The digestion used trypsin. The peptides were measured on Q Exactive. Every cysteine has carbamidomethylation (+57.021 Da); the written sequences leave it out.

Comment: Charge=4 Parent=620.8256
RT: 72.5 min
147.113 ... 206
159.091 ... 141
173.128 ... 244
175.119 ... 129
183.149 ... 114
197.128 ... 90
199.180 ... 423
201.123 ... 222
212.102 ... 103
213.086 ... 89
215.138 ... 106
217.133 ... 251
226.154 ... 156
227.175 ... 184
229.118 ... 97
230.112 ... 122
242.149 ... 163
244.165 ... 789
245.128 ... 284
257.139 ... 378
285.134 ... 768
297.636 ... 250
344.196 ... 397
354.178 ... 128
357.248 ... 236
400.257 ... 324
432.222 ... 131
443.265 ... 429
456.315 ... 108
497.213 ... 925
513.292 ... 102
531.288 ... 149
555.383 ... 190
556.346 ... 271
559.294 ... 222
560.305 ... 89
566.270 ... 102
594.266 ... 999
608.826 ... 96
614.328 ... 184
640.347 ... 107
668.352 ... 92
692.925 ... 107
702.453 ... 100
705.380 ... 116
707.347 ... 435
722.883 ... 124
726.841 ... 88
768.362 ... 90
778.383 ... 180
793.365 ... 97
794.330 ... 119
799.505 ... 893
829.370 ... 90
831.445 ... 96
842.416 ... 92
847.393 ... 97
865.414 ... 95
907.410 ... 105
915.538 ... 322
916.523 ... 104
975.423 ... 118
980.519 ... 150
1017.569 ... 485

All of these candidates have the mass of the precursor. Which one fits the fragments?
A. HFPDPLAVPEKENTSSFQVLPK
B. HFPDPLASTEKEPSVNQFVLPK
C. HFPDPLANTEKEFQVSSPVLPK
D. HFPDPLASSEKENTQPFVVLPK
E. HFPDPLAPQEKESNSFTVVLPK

Select D (HFPDPLASSEKENTQPFVVLPK). Matched b and y fragment ions: 11 for A, 12 for B, 11 for C, 17 for D and 12 for E.

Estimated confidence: almost certain
Explained peaks: 147.113 [y1] | 244.165 [y2] | 357.248 [y3] | 456.315 [y4] | 555.383 [y5] | 702.453 [y6] | 799.505 [y7] | 400.257 [y7++] | 285.134 [b2] | 497.213 [b4] | 594.266 [b5] | 297.636 [b5++] | 707.347 [b6] | 354.178 [b6++] | 778.383 [b7] | 865.414 [b8] | 726.841 [b13++] | 226.154 [y2-H2O] | 768.362 [b14-H2O++] | 257.139 [a2] | 566.270 [a5] | 212.102 [internal-TQ-H2O] | 213.086 [internal-PD] | 217.133 [internal-FP-CO] | 230.112 [internal-TQ] | 245.128 [internal-FP] | 344.196 [internal-PFV] | 443.265 [internal-PFVV] | 556.346 [internal-PFVVL]